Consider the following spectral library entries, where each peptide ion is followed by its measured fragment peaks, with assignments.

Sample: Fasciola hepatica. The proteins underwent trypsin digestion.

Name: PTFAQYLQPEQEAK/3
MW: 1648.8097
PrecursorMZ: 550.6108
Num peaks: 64
120.085 6
136.081 8
171.112 5 a(2)
218.148 4 y(2)
242.147 6
347.168 5 internal FAQ
355.155 9
377.192 4
387.267 4
417.209 10 b(4)
457.230 8 y(4)-H2O
458.222 5 y(4)-NH3
475.234 5
475.258 11 y(4)
484.219 4
492.182 8
500.357 5
505.129 5
511.229 5
514.746 4
527.248 6 b(5)-H2O
533.297 6
545.274 25 b(5)
545.291 6
546.254 4
555.268 7
628.300 8
657.330 6
671.421 10
675.385 7
676.360 8
680.336 9 a(6)
690.334 5 b(6)-H2O
691.305 11 b(6)-NH3
701.327 90
701.340 12 y(6)
701.354 100
702.314 6
708.321 38
708.342 38 b(6)
708.365 13
726.451 7
765.436 4
784.483 6
799.445 11
804.415 5
811.362 6
812.375 24 y(7)-NH3
812.410 8
814.389 8
821.403 11
821.410 11 b(7)
821.433 9
829.380 14
829.400 11 y(7)
829.429 10
909.471 6
930.459 5
930.484 18
930.505 6
950.476 6
1100.219 9
1419.670 5
1432.686 8 b(12)
Conf.: secure, 99%

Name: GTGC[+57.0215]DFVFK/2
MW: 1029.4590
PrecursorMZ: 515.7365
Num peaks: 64
113.072 6
131.082 15 a(2)
147.109 10
157.132 18
159.071 9
159.081 11
185.128 18
258.106 5
294.182 41 y(2)
297.066 5
300.161 11
333.081 6
347.230 6
371.187 8
385.202 5
393.248 14 y(3)
436.702 8 y(7)++
473.156 4
476.263 6
480.151 6
497.725 7
506.749 12
540.318 10 y(4)
551.229 5
559.170 4
579.229 6
589.344 11
589.369 12
613.316 6
620.208 4 b(6)-H2O
655.326 11
655.346 31 y(5)
655.371 7
658.235 7
660.374 6
660.395 13
660.416 8
698.304 5
719.267 9
719.300 5
726.289 6
731.417 11
731.452 8
737.305 7 b(7)
815.362 7
815.375 32 y(6)
815.406 4
828.418 7
846.446 86
846.477 45
847.460 21
866.356 9 b(8)-H2O
872.377 85
872.405 100 y(7)
873.421 6
873.447 5
884.372 6 b(8)
968.430 13
973.443 7 y(8)
995.415 8
1012.442 46
1030.448 32
1030.483 43
1030.570 22
Conf.: secure, 99%

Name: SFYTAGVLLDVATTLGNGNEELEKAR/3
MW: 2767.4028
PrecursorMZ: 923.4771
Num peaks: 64
136.074 14 imm. Y
207.109 34 a(2)
207.124 18
235.105 21 b(2)
247.103 11
265.118 18 internal YT
353.145 13
374.246 12 y(3)
389.178 11
394.174 14
398.173 31 b(3)
463.210 14
481.204 34 b(4)-H2O
499.215 16 b(4)
552.224 13
552.248 28 b(5)-H2O
552.266 16
570.243 14
609.287 16
708.328 18 b(7)-H2O
708.356 11
726.347 20 b(7)
766.398 21 y(14)++
801.919 12 y(15)++
821.425 12 b(8)-H2O
839.435 11 b(8)
859.491 18
908.955 23 y(17)++
917.806 28 parent-NH3+++
965.496 30 y(18)++
1004.541 13
1004.563 21
1004.576 19
1022.015 13
1022.043 56 y(19)++
1022.560 46
1071.573 25 y(20)++
1072.095 12
1100.071 45 y(21)++
1100.106 89
1100.585 100
1135.577 20
1135.602 18 y(22)++
1135.641 13
1136.109 28 y(22)++ 13C
1186.096 21
1186.137 29 y(23)++
1186.584 13
1186.635 61 y(23)++ 13C
1216.561 45
1216.600 28 y(11)
1216.634 30
1217.586 18
1268.137 21
1329.703 39
1430.713 29 y(13)
1430.768 20
1531.755 14 y(14)
1531.796 19
1602.745 13
1602.850 17
1701.882 15 y(16)
1701.924 16
2534.332 54 y(24)
Conf.: secure, 99%

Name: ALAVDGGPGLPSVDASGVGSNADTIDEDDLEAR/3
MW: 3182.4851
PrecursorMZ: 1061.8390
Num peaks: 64
246.159 20 y(2)
256.162 14 b(3)
375.201 24 y(3)
399.189 22 internal PSVD
428.216 13
479.226 12
485.234 19
488.300 15
497.236 18
539.249 18
566.305 14
584.299 18 b(7)
596.271 14
603.289 15
603.314 21 y(5)
666.348 13
667.350 17
695.339 15
713.354 20
718.336 17 y(6)
718.364 17
720.359 18 b(9)-H2O
738.374 14 b(9)
752.383 16
823.460 29
833.472 27
847.373 36 y(7)
851.467 100 b(10)
852.450 17
962.381 41
962.412 92 y(8)
962.438 58
1042.452 22
1075.453 18
1075.502 22 y(9)
1075.528 23
1076.485 16
1134.628 20 b(13)
1157.504 15
1158.509 24 y(10)-H2O
1167.027 34 y(23)++
1167.553 21
1176.489 19
1176.524 18 y(10)
1176.552 40
1249.635 21 b(14)
1258.563 16
1291.527 31
1291.563 66 y(11)
1291.611 47 y(26)-H2O++
1362.610 20 y(12)
1362.654 27
1363.594 20
1407.706 13 b(16)
1464.728 29 b(17)
1476.627 37 y(13)
1563.678 38 y(14)
1563.811 14 b(18)
1603.691 17 y(15)-NH3
1620.657 16
1620.683 18
1620.703 61 y(15)
1620.754 15
1620.801 16 b(19)
Conf.: secure, 99%

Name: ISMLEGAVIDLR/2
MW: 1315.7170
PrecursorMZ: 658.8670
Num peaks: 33
201.120 7 b(2)
227.103 7
243.137 7
245.081 7
288.201 15 y(2)
288.522 8
314.155 35 b(3)-H2O
332.169 32 b(3)
403.226 19 y(3)
429.220 12
441.159 11
461.216 11
501.229 13
516.319 18 y(4)
559.285 11
615.364 20
615.399 12
632.365 12
686.407 14 y(6)
702.334 22 b(7)
743.431 94 y(7)
743.462 36
872.466 100 y(8)
872.516 43
889.493 12
931.430 7
951.496 7
985.573 69 y(9)
999.542 7
1115.427 7
1116.620 15 y(10)
1117.641 7
1149.554 7
Conf.: secure, 99%

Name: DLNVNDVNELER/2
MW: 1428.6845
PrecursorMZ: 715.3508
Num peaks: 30
201.126 21 a(2)
229.123 21 b(2)
343.156 85 b(3)
355.188 14
442.233 28 b(4)
490.275 14
514.253 14
592.780 14 y(10)-NH3++
598.308 16
601.294 14 y(10)++
617.230 14
642.280 14
643.308 14 y(5)-NH3
660.328 63 y(5)
692.313 14
759.392 21 y(6)
764.385 14
874.424 42 y(7)
908.472 14
971.433 21 y(8)-NH3
988.447 28
988.477 100 y(8)
989.462 56
995.499 14
999.464 14
1070.539 16
1087.496 43
1201.596 44 y(10)
1324.628 14
1411.670 14
Conf.: secure, 99%